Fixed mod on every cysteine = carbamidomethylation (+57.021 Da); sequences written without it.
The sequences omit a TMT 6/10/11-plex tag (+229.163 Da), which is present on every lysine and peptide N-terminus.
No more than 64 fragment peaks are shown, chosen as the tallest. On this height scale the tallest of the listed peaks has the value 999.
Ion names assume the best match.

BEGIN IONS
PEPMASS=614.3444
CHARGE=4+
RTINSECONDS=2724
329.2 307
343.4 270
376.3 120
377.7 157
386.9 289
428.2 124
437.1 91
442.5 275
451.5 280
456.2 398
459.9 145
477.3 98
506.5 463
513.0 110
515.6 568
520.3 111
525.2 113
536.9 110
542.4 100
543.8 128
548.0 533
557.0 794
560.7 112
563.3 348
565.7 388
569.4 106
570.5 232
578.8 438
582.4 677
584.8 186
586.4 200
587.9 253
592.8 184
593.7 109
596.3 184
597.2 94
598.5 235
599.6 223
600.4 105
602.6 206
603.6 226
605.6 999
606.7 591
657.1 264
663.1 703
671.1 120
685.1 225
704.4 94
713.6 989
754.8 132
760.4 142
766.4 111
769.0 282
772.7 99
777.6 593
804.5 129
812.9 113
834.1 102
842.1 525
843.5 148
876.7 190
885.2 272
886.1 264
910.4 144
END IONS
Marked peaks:
* 343.4 = b4²⁺
* 386.9 = b5²⁺
* 451.5 = b6²⁺
* 477.3 = b2
* 520.3 = a3
* 565.7 = b8²⁺
* 663.1 = y10²⁺
* 713.6 = y11²⁺ or y17³⁺
* 777.6 = y12²⁺
* 842.1 = y13²⁺
Top candidate: SCAHSEQTLSLTPAKPIR
Confidence: confident, 99%
Runners-up: nothing close
Modified residues: only the fixed ones | Chemical formula: C100[13C]8H182N28[15N]2O32S | Calculated monoisotopic mass: 2453.3466 Da | Intensity explained: 24% | Species: Homo sapiens | Neutral mass: 2453.348 Da

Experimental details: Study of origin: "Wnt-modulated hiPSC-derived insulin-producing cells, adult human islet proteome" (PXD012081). Source organism: Homo sapiens. Experimental condition: run type: fraction series; material: hiPSC-derived pancreatic endocrine cells and adult pancreatic islets (mixed in TMT pool); extract: basic pH reversed-phase peptide fraction. The digesting enzyme was trypsin. Instrument used: Orbitrap Fusion. Fragmentation used: CID. Low-resolution MS/MS; allow 0.5 m/z on fragment masses.